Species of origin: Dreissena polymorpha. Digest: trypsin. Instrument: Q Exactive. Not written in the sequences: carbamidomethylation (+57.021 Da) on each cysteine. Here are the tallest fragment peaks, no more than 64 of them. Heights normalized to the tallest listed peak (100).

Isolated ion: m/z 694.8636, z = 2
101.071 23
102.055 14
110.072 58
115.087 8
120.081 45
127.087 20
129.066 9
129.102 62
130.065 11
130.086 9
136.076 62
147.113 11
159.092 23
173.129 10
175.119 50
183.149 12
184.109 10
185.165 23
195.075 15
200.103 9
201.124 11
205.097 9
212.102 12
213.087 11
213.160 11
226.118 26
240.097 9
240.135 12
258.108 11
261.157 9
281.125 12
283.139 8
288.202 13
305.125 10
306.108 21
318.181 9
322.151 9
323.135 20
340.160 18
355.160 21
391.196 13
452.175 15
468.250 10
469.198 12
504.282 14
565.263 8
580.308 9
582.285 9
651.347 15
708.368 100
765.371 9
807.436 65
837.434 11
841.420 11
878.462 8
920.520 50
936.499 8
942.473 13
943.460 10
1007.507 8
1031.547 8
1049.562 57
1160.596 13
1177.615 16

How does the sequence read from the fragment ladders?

The precursor, m/z 694.8636 with charge state 2+, has neutral mass 1387.713 Da.

Series: y; read from: C-terminus; start: water plus a proton (19.018):
y1 175.119: +156.101 = R
y3 391.196: +216.077 = a gap (could be D + T, or E + S, in either order)
y4 504.282: +113.086 = L/I
y5 651.347: +147.065 = F
y6 708.368: +57.021 = G
y7 807.436: +99.068 = V
y8 920.520: +113.084 = L/I
y9 1049.562: +129.042 = E
y10 1177.615: +128.053 = Q
What remains between the final y ion and the whole peptide (MH+)? 211.10 = a gap (could be N + P, in either order)

From a start of one proton (1.007), the b ions read from the N-terminal end:
b2 212.102: +211.095 = a gap (could be N + P, in either order)
b3 340.160: +128.058 = Q
b4 469.198: +129.038 = E
b5 582.285: +113.087 = L/I

Partial sequence: [gap 211.095]QELVGFL[gap 216.077]R. Any L could be I.

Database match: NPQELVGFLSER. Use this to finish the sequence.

- NP: calculated 211.096, observed 211.095
- SE: calculated 216.075, observed 216.077
Peptide mass: 1387.710 Da (calculated).

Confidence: near certain, 99%
Fragment annotation:
y1: 175.119
y3: 391.196
y4: 504.282
y5: 651.347
y6: 708.368
y7: 807.436
y8: 920.520
y9: 1049.562
y10: 1177.615
b2: 212.102
b3: 340.160
b4: 469.198
b5: 582.285
y9-H2O: 1031.547
y10-NH3: 1160.596
y10-H2O++: 580.308
b2-NH3: 195.075
b3-H2O: 322.151
b3-NH3: 323.135
b4-NH3: 452.175
b5-NH3: 565.263
a2: 184.109
internal-LS-CO: 173.129
internal-LV-CO: 185.165
internal-LS: 201.124
internal-GF: 205.097
internal-LV: 213.160
internal-PQ: 226.118
internal-QE-H2O: 240.097
internal-QE: 258.108
internal-GFL: 318.181
internal-PQE: 355.160
Imm-Q: 101.071
Imm-E: 102.055
Imm-F: 120.081